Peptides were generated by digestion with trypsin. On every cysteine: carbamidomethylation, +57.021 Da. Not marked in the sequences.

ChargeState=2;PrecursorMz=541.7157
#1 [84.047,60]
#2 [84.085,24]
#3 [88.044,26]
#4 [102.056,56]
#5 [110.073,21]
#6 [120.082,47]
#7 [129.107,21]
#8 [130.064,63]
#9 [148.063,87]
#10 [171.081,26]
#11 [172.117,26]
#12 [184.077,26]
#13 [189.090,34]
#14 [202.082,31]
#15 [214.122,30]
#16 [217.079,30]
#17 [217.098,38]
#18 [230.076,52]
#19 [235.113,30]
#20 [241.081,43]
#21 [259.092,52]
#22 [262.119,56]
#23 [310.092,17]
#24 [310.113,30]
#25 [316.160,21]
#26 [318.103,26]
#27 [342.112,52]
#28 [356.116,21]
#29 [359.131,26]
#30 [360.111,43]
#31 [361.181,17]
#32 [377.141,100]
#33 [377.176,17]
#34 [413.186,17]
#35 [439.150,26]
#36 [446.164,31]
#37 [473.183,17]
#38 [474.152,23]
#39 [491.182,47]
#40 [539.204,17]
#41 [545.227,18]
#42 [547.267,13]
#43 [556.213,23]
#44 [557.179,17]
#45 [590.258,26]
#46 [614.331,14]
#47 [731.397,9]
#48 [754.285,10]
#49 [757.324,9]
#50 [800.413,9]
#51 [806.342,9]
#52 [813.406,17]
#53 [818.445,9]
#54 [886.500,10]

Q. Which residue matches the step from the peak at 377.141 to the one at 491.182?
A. Delta = 114.041; match: asparagine (N) (residue mass 114.043).

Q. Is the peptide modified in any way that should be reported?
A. None.

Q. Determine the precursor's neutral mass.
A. Multiplying (m/z − 1.00728) by 2 gives a neutral mass of 1081.417 Da.

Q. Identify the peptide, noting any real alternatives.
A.
* NDFNVESEE | high, 99%

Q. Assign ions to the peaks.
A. 377.14 -> b3, 148.06 -> y1, 102.06 -> immonium E, 230.08 -> b2, 259.09 -> y2-18, 491.18 -> b4, 120.08 -> immonium F, 202.08 -> a2, 590.26 -> b5, 359.13 -> b3-18, 473.18 -> b4-18, 806.34 -> b7

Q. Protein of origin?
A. Lysine--tRNA ligase (lysS, P56126, Helicobacter pylori), residues 493 to 501.

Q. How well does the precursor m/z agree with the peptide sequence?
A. From the calculated m/z, 541.7173, an error of -2.9 ppm follows.

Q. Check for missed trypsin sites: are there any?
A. Count: 0.